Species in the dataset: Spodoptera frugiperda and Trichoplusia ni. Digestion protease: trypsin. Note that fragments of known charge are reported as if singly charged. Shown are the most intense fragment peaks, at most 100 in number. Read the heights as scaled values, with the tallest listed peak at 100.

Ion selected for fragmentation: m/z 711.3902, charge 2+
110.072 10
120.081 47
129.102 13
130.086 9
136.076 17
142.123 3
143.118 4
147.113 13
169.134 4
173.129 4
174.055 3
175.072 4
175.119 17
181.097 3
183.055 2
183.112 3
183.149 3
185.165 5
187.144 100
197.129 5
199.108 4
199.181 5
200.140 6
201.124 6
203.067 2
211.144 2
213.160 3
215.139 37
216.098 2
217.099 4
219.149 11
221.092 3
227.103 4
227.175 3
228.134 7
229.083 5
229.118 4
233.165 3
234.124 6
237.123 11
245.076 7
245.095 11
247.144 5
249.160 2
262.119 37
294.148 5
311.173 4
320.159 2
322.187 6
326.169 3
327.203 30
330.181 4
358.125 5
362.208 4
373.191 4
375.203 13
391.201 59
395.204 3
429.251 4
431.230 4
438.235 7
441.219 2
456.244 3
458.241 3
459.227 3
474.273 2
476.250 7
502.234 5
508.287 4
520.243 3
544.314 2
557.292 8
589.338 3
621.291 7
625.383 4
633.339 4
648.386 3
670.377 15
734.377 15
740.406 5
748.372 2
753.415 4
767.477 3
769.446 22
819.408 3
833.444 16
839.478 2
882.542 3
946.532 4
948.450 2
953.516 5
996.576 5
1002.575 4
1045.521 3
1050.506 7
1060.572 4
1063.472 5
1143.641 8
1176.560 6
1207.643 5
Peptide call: TIFNIVLTEPM(ox)K (prob. 99%)
PTMs: oxidation on M11
Error: +1.6 ppm
Matched intensity: 68%
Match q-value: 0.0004
Annotated peaks:
120.081: F immonium
129.102: y1-18
130.086: y1-17
147.113: y1
185.165: internal IV-28
187.144: a2
197.129: b2-18
199.108: internal EP-28
200.140: internal NI-28
213.160: internal IV
215.139: b2
217.099: internal PM(ox)-28
227.103: internal EP
228.134: internal NI
234.124: internal FN-28
245.095: internal PM(ox)
262.119: internal FN
294.148: y2
327.203: y3-64
362.208: b3
373.191: y3-18
375.203: internal IFN
391.201: y3
456.244: y4-64
458.241: b4-18
459.227: b4-17
474.273: internal FNIV
476.250: b4
502.234: y4-18
520.243: y4
557.292: y5-64
589.338: b5
621.291: y5
670.377: y6-64
734.377: y6
769.446: y7-64
833.444: y7
946.532: y8
996.576: y9-64
1060.572: y9
1143.641: y10-64
1207.643: y10